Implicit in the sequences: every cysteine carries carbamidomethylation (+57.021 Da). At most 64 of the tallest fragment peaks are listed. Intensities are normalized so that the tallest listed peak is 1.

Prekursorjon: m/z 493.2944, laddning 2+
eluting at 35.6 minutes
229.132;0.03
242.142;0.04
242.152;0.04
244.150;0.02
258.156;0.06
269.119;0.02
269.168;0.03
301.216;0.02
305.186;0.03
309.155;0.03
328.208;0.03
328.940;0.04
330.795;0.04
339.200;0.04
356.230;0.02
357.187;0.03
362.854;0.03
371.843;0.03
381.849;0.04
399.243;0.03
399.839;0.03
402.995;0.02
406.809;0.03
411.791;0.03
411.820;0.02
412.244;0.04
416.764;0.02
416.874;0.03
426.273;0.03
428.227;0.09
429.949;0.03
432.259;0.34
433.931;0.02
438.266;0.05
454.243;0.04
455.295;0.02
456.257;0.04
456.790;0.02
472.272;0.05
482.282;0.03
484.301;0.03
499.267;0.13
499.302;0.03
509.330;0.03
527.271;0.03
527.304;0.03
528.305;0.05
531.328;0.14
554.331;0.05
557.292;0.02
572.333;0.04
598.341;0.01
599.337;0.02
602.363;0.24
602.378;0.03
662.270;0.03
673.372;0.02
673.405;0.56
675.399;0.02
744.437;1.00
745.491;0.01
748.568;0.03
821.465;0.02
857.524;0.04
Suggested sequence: GAIAAAVWVK, very strong
Theoretical neutral mass: 984.5757 Da; Mass error: -1.4 ppm; Matched intensity: 60%; Backbone bonds with an ion: 6 of 9; Precursor neutral mass: 984.574 Da
Identified fragments: 242.152 [b3]; 428.227 [int AAVW]; 432.259 [y3]; 456.257 [int AVWV]; 531.328 [y4]; 554.331 [b7]; 602.363 [y5]; 673.405 [y6]; 744.437 [y7]; 821.465 [b9-H2O]; 857.524 [y8]

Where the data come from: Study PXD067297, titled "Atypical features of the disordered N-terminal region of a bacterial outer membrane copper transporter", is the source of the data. Material from Caulobacter vibrioides NA1000 was analysed. Sample conditions: strain: NA1000; medium: PYE. Digest: trypsin. Source instrument: timsTOF Pro.